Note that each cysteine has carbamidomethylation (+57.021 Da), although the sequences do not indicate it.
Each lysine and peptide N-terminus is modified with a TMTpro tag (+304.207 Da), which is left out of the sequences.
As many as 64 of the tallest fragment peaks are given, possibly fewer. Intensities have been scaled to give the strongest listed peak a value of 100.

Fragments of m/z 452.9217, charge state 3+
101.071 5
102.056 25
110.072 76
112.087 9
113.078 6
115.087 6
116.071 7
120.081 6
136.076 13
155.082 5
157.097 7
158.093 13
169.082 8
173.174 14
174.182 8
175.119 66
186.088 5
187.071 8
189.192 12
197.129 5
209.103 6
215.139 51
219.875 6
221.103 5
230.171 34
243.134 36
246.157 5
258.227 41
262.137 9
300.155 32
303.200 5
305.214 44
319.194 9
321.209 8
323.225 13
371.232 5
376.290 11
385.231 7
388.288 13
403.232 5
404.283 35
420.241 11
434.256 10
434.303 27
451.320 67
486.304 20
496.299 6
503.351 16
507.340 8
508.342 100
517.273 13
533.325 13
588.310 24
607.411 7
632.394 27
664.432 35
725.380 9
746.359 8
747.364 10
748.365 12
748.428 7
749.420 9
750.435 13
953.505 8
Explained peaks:
175.119 → y1+
403.232 → y3+
517.273 → y4+
588.310 → y5+
404.283 → b1+
503.351 → b2+
632.394 → b3+
385.231 → b4++
158.093 → y1-NH3+
376.290 → a1+
102.056 → immonium E
110.072 → immonium H
112.087 → immonium R-NH3
305.214 → intact tag
Ranking:
* VVEHANIDR (confidence 0.99)
Formula: C52[13C]7H98N16[15N]2O18 | Monoisotopic mass: 1355.7482 Da | Share of listed intensity explained: 33% | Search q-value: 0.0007

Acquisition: The biological material was derived from Arabidopsis thaliana. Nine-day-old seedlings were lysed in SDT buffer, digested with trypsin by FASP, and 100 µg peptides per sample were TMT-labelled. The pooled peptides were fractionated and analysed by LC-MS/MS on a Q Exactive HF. Digestion was done with trypsin. Instrument: Q Exactive HF (fragmentation by HCD).